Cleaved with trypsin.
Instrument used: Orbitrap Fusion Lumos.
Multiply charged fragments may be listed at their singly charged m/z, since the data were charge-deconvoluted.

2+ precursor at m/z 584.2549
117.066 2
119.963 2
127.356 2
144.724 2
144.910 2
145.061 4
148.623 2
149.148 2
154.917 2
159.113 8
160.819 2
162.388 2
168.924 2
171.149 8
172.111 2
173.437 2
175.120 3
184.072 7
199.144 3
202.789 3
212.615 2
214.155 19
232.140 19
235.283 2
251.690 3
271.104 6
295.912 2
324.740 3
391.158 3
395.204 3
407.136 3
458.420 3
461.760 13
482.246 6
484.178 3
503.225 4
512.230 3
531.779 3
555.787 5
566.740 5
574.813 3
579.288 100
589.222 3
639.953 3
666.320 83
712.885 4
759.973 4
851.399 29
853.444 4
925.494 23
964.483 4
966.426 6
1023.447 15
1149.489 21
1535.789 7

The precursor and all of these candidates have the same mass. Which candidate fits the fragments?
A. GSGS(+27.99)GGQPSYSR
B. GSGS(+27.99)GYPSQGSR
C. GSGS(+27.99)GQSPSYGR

Answer: C

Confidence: fairly high
Ion assignments: 579.288 (y5); 666.320 (y6); 851.399 (y8); 232.140 (y2); 1023.447 (y10); 184.072 (b3-H2O); 966.426 (y9); 145.061 (b2); 503.225 (y10-H2O(2+)); 484.178 (b6-H2O); 589.222 (b7); 395.204 (y3); 512.230 (y10(2+)); 175.120 (y1); 117.066 (a2)